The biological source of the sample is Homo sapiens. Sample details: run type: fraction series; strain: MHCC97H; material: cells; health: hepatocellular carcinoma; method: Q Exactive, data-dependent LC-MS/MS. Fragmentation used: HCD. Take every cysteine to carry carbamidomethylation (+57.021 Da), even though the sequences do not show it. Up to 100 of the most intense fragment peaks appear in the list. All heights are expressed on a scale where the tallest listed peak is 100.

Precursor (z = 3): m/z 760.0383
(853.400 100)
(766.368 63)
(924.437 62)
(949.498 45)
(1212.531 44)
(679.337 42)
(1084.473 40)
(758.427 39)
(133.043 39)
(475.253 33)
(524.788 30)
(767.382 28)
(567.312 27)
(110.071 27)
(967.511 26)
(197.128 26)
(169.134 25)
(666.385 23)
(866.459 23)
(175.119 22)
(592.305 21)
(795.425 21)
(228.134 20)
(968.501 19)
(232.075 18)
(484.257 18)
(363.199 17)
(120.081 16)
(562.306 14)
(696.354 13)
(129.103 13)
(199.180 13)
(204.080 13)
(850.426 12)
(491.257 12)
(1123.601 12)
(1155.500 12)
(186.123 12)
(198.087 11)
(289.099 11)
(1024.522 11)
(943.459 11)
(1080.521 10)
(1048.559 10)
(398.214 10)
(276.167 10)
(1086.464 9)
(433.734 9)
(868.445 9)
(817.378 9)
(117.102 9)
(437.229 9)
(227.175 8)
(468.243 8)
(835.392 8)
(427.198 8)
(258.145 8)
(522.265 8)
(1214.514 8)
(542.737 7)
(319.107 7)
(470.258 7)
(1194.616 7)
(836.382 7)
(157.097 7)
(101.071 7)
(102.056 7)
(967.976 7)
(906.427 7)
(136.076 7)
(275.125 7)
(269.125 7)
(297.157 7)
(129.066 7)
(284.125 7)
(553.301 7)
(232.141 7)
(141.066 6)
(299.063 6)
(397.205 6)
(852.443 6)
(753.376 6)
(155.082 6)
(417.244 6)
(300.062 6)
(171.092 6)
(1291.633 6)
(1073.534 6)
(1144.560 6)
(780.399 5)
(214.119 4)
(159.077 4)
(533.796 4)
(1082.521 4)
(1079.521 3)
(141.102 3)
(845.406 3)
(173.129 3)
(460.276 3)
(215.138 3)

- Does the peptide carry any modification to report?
  No reportable modification.

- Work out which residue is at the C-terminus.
  Arginine [R].

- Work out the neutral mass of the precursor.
  Computed: 2277.093 Da. Method: (m/z − 1.00728) × 3.

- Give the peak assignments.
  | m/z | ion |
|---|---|
| 175.119 | y1 |
| 276.167 | y2 |
| 363.199 | y3 |
| 491.257 | y4 |
| 592.305 | y5 |
| 679.337 | y6 |
| 766.368 | y7 |
| 853.400 | y8 |
| 924.437 | y9 |
| 1084.473 | y10 |
| 542.737 | y10 2+ |
| 1155.500 | y11 |
| 1212.531 | y12 |
| 197.128 | b2 |
| 567.312 | b6 |
| 666.385 | b7 |
| 795.425 | b8 |
| 866.459 | b9 |
| 967.511 | b10 |
| 1123.601 | b12 |
| 835.392 | y8-H2O |
| 836.382 | y8-NH3 |
| 906.427 | y9-H2O |
| 949.498 | b10-H2O |
| 1048.559 | b11-H2O |
| 169.134 | a2 |
| 129.066 | int(GA) |
| 129.103 | int(VG-CO) |
| 141.066 | int(AS-H2O) |
| 157.097 | int(VG) |
| 159.077 | int(AS) |
| 204.080 | int(AC-CO) |
| 228.134 | int(VGA) |
| 232.075 | int(AC) |
| 258.145 | int(TVG) |
| 289.099 | int(GAC) |
| 319.107 | int(CAS) |
| 468.243 | int(PPTTA) |
| 470.258 | int(PTTAV) |
| 101.071 | immonium Q |
| 102.056 | immonium E |
| 133.043 | immonium C(cam) |

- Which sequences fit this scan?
  VPPTTAVEATVGACASSSTQSTR (very high, 98%)

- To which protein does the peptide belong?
  Low-density lipoprotein receptor-related protein 12 (LRP12, Q9Y561), residues 679 to 701.

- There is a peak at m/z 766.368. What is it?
  The ion at m/z 766.368 is y7, corresponding to the last 7 residues (SSTQSTR), charge 1+.